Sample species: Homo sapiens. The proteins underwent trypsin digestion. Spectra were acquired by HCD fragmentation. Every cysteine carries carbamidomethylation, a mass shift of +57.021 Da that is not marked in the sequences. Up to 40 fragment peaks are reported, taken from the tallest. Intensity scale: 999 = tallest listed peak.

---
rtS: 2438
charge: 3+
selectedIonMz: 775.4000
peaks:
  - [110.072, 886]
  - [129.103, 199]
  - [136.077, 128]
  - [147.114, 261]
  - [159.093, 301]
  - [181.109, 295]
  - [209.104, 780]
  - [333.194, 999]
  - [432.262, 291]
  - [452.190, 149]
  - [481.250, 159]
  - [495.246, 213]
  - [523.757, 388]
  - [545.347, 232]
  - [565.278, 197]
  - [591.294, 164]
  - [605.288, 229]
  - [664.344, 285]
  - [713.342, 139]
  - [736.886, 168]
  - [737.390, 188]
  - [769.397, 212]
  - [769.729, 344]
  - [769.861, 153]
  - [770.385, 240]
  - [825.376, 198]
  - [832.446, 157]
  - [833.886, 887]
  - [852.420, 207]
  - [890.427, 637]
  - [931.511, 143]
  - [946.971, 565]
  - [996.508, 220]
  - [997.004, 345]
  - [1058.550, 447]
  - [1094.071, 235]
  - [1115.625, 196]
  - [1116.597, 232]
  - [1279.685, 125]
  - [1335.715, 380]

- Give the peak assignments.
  {"110.072": "immonium H", "129.103": "y1-H2O", "136.077": "immonium Y", "147.114": "y1", "159.093": "immonium W", "181.109": "a2", "209.104": "b2", "333.194": "y2", "432.262": "y3", "452.190": "b4", "495.246": "b9 2+", "523.757": "b10 2+", "545.347": "y4", "565.278": "b5", "605.288": "b11 2+", "664.344": "b6", "736.886": "y12 2+", "737.390": "y12 2+ 13C", "769.397": "prec-H2O 3+", "769.729": "prec-NH3 3+", "769.861": "b14 2+", "825.376": "b15-NH3 2+", "833.886": "b15 2+", "852.420": "b8", "890.427": "b16 2+", "946.971": "b17 2+", "996.508": "b18 2+", "997.004": "b18 2+ 13C", "1058.550": "y18 2+", "1094.071": "y19 2+", "1115.625": "y9", "1335.715": "y11"}

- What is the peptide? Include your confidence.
  HANELVSTHGYSQNQILVWK
Conf.: very high, 99%

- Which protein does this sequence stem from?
  Fizzy-related protein homolog (FZR1, Q9UM11), residues 410 to 429.

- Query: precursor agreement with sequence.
  The computed m/z is 775.3976; the error is therefore +3.1 ppm.

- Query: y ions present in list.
  y1, y2, y3, y4, y9, y11, y12, y18 and y19.